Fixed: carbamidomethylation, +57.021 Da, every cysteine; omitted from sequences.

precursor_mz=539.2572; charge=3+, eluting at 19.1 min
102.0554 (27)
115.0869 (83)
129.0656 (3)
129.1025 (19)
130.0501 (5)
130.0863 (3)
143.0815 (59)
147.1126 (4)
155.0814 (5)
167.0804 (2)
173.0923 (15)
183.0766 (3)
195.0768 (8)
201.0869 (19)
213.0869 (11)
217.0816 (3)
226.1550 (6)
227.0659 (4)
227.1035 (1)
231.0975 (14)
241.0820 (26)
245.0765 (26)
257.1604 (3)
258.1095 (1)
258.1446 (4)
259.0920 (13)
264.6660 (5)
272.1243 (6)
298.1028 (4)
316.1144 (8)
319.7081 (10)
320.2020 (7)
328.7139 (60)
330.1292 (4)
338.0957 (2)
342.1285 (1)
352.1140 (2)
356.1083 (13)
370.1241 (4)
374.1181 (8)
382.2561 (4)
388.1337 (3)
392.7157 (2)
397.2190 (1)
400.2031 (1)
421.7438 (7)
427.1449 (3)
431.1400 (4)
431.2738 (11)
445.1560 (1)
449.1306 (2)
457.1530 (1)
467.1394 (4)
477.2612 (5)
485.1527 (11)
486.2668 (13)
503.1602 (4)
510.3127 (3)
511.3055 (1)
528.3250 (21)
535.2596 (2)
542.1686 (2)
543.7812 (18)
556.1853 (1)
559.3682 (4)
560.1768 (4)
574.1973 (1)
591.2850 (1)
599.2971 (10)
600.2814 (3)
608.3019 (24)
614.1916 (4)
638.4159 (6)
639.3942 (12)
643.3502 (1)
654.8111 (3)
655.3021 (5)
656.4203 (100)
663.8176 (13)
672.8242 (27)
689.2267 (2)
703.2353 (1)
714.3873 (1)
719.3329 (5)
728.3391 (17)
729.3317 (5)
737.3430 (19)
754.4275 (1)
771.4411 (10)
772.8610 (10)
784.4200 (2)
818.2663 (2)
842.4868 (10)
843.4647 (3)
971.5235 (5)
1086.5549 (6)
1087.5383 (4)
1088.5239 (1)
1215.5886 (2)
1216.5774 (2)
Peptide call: AAEEEDEADPKRQK [99%]
Formula: C65H106N20O28; Explained intensity: 84%; Cleavages seen: 12 of 13; Protein: Parathymosin (PTMS, P20962); Residues: 82-95; Species: Homo sapiens
Ions assigned: 147.11 y1, 431.27 y3, 559.37 y4, 656.42 y5, 328.71 y5^2, 771.44 y6, 842.49 y7, 421.74 y7^2, 971.52 y8, 486.27 y8^2, 1086.55 y9, 543.78 y9^2, 1215.59 y10, 608.30 y10^2, 672.82 y11^2, 737.34 y12^2, 772.86 y13^2, 143.08 b2, 272.12 b3, 129.10 y1-H2O, 130.09 y1-NH3, 257.16 y2-H2O, 258.14 y2-NH3, 639.39 y5-NH3, 320.20 y5-NH3^2, 754.43 y6-NH3, 477.26 y8-H2O^2, 599.30 y10-H2O^2, 663.82 y11-H2O^2, 728.34 y12-H2O^2, 115.09 a2, 173.09 int AE-CO, 183.08 int AE-H2O, 201.09 int AE, 213.09 int DP, 217.08 int ED-CO, 226.16 int PK, 227.07 int ED-H2O, 231.10 int EE-CO, 241.08 int EE-H2O, 245.08 int ED, 259.09 int EE, 298.10 int DEA-H2O, 316.11 int DEA, 330.13 int AEE, 356.11 int EED-H2O, 370.12 int EEE-H2O, 374.12 int EED, 382.26 int PKR, 388.13 int EEE, 431.14 int DEAD, 445.16 int EDEA, 503.16 int EEED, 510.31 int PKRQ, 102.06 immonium E

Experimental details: Species sampled: Homo sapiens. The sample: run type: fraction series; material: kidney cortex biopsy, pooled; fraction: gel slice 21. Proteins were cut into peptides with trypsin. Which instrument? Q Exactive HF.